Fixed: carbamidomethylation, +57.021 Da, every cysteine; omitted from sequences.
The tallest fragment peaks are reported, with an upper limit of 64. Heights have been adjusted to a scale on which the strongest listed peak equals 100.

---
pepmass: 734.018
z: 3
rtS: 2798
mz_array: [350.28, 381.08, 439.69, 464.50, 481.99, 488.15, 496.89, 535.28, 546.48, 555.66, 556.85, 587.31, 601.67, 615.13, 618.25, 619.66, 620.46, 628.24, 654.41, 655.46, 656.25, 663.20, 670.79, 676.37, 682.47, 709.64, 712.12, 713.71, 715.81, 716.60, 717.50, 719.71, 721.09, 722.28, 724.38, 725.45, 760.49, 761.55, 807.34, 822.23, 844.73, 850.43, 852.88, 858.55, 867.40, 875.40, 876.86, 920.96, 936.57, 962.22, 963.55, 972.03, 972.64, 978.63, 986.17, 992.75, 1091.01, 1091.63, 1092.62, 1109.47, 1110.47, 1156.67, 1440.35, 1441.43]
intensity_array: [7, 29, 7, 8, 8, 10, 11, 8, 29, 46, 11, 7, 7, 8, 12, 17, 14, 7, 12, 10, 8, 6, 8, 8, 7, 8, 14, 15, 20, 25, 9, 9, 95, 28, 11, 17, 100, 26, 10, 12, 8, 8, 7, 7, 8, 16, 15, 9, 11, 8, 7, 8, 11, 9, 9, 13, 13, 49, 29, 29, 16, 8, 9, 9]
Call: WAAEVLNHAVFSDPTNSDAR, probability 99%
Mods: none; Calculated monoisotopic mass: 2199.0345 Da; Explained intensity: 54%; Backbone bonds with an ion: 8 of 19; Order not shown by the fragments: W1-A2, E4-A9, P14-N16, S17-R20
Assignments:
m/z 381.08: y7 2+
m/z 481.99: y9 2+
m/z 496.89: b9 2+
m/z 546.48: b10 2+ or y10-H2O 2+
m/z 555.66: y10 2+
m/z 654.41: b12-H2O 2+
m/z 712.12: b13-H2O 2+
m/z 721.09: b13 2+
m/z 760.49: y7
m/z 761.55: y7 iso1
m/z 858.55: y8-NH3
m/z 875.40: y8
m/z 876.86: b16 2+
m/z 936.57: y17 2+
m/z 972.03: y18 2+
m/z 1091.63: b10
m/z 1092.62: b10 iso1
m/z 1109.47: y10
m/z 1110.47: y10 iso1

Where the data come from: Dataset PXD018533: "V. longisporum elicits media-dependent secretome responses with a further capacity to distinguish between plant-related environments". The sample was prepared from Verticillium longisporum. Conditions of this sample: strain: Vl43; material: culture supernatant (exoproteome); medium: simulated xylem medium; time: 4 days in test medium after 4 days pre-culture. Protein cleavage by trypsin. Instrument and fragmentation method: LTQ Orbitrap Velos, CID. The fragment scans are low resolution (about ±0.5 m/z).